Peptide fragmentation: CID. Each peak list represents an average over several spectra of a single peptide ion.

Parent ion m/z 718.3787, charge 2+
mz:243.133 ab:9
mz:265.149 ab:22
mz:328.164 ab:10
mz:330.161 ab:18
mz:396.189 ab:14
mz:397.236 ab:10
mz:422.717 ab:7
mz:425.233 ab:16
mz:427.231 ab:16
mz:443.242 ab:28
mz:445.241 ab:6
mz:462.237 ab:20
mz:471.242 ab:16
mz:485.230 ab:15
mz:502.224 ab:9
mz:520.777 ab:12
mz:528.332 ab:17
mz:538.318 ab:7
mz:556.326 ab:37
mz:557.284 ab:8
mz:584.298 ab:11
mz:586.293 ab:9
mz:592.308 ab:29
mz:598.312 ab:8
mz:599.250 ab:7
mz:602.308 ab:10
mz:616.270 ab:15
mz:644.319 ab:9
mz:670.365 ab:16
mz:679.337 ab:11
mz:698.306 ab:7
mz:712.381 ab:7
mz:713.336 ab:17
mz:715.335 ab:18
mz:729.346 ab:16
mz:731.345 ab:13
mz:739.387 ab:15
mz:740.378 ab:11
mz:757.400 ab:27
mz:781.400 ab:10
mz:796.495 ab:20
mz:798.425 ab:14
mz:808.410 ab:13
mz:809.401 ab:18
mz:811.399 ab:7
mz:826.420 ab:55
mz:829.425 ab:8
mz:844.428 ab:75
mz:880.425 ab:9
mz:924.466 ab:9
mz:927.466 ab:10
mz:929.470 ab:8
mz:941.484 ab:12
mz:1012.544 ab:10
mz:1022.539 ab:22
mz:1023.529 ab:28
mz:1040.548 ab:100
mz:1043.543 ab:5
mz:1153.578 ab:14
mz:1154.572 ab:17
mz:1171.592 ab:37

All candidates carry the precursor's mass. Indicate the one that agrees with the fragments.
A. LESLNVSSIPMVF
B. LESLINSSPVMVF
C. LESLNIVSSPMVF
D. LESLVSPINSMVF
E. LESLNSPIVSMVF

LESLINSSPVMVF, listed as B.

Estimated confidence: 0.99
Peak assignments: {"y2": 265.149, "y3": 396.189, "y5": 592.308, "y6": 679.337, "b2": 243.133, "b3": 330.161, "b4": 443.242, "b5": 556.326, "b6": 670.365, "b7": 757.400, "b8": 844.428, "b9": 941.484, "b10": 1040.548, "b11": 1171.592, "b4-H2O": 425.233, "b5-H2O": 538.318, "b7-H2O": 739.387, "b7-NH3": 740.378, "b8-H2O": 826.420, "b9-NH3": 924.466, "b10-H2O": 1022.539, "b10-NH3": 1023.529, "b11-H2O": 1153.578, "b11-NH3": 1154.572, "a5": 528.332, "a10": 1012.544, "internal-PVM": 328.164, "internal-PVMV": 427.231}